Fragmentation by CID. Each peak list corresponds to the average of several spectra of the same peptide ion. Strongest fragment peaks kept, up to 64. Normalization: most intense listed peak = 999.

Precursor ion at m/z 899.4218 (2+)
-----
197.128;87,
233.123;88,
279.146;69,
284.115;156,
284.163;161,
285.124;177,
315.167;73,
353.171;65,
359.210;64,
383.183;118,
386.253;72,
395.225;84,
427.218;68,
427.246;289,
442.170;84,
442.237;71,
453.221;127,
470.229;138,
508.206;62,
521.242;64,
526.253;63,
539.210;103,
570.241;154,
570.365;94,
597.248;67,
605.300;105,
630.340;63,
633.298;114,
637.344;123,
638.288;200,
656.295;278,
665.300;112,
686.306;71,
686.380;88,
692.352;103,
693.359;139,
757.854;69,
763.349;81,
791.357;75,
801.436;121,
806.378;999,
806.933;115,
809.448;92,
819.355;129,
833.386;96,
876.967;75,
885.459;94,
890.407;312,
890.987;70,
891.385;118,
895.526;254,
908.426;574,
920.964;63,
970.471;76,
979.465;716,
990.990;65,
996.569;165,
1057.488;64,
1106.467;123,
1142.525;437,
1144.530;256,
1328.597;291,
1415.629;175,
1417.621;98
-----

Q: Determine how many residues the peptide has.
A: 16 amino acid residues.

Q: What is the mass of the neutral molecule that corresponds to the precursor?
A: Using (m/z − 1.00728) × 2, the mass is 1796.829 Da.

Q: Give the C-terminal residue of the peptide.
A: K, that is, lysine.

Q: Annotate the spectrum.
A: 692.352 y6+, 908.426 y8+, 979.465 y9+, 1142.525 y10+, 1328.597 y11+, 1415.629 y12+, 757.854 y13++, 806.378 y14++, 284.115 b3+, 383.183 b4+, 656.295 b6+, 819.355 b7+, 1106.467 b10+, 833.386 y15-NH3++, 638.288 b6-H2O+, 791.357 a7+, 197.128 PV internal, 470.229 PVSW internal, 508.206 SWYA internal, 633.298 PVSWY internal

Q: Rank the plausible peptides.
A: DAPVSWYATDALETMK
Confidence: 99%
Alternative assignments: none in contention